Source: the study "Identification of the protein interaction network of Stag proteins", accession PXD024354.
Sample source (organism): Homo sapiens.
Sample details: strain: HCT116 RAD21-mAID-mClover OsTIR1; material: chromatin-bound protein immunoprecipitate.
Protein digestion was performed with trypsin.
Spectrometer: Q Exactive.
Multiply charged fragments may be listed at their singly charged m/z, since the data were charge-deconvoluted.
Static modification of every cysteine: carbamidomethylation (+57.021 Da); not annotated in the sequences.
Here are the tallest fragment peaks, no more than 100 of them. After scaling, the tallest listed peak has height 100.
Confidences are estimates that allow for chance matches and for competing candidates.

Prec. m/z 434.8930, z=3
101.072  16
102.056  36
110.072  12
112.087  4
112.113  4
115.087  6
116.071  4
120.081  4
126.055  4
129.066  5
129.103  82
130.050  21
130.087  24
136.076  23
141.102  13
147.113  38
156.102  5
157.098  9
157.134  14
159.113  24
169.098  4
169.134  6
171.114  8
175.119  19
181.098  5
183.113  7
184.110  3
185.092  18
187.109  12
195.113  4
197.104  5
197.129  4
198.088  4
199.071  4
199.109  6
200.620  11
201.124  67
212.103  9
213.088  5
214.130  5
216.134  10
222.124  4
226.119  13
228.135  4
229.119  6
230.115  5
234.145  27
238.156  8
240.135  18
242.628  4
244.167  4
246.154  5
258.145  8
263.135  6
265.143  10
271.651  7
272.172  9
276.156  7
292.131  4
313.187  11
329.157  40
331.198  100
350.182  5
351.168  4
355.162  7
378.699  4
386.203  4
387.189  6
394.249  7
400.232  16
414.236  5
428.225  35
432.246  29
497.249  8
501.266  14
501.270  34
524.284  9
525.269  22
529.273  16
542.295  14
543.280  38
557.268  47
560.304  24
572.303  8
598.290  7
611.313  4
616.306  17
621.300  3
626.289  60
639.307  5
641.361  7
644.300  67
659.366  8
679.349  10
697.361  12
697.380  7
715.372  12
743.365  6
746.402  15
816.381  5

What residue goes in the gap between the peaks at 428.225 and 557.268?
The gap amounts to 129.043; the matching residue is glutamate (E) at residue mass 129.043.

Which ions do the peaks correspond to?
mz,ion
331.198,y3
129.103,y1-H2O
644.300,b6
201.124,VE-CO internal
626.289,b6-H2O
557.268,b5
329.157,b3
543.280,y5-NH3
147.113,y1
102.056,immonium E
428.225,b4
432.246,y4
234.145,y2
159.113,SV-CO internal
560.304,y5
130.087,y1-NH3
185.092,PS internal
616.306,a6
101.072,immonium Q
529.273,a5
400.232,a4
746.402,y7
542.295,y5-H2O
715.372,a7
187.109,SV internal
313.187,y3-H2O
216.134,y2-H2O
212.103,QT-H2O internal
157.098,y3-H2O++
171.114,TP-CO internal
659.366,y6
271.651,y5-H2O++
641.361,y6-H2O
199.109,TP internal
743.365,b7
229.119,VE internal
230.115,QT internal
414.236,y4-H2O
214.130,b2
181.098,TP-H2O internal
197.104,b2-NH3
112.087,immonium R-NH3
228.135,VQ internal
169.098,SV-H2O internal

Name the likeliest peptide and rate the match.
1) GRDVESVQTPSK (near certain)

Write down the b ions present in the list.
b2, b3, b4, b5, b6 and b7.

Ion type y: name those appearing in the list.
y1, y2, y3, y4, y5, y6 and y7.